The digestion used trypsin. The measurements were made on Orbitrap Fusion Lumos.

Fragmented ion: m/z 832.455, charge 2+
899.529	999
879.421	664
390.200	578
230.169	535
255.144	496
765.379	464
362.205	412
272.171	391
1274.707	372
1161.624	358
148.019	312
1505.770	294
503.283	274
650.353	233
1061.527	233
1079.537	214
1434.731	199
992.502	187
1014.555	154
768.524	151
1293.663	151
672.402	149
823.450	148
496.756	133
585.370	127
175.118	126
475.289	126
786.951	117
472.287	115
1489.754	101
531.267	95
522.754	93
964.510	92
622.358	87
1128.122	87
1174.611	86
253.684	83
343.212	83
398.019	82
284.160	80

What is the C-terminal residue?
Arginine (R)

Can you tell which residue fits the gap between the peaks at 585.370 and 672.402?
A residue mass of 87.032, that of serine (S), matches the observed gap of 87.032.

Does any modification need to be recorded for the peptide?
Modified: yes (a TMT 6/10/11-plex tag on the N-terminus and carbamidomethylation on C1).

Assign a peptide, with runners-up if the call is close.
[TMT6plex]-C[Carbamidomethyl]IFDNISLTVPR
Probability correct: 0.99

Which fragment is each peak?
175.12 -> y1 | 230.17 -> intact tag | 255.14 -> y2-NH3 | 272.17 -> y2 | 362.21 -> a1 | 390.20 -> b1 | 472.29 -> y4 | 475.29 -> a2 | 503.28 -> b2 | 585.37 -> y5 | 622.36 -> a3 | 650.35 -> b3 | 672.40 -> y6 | 765.38 -> b4 | 823.45 -> precursor-H2O++ | 879.42 -> b5 | 899.53 -> y8 | 964.51 -> a6 | 992.50 -> b6 | 1014.56 -> y9 | 1061.53 -> b7-H2O | 1079.54 -> b7 | 1161.62 -> y10 | 1174.61 -> b8-H2O | 1274.71 -> y11 | 1293.66 -> b9

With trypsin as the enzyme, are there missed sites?
No, none.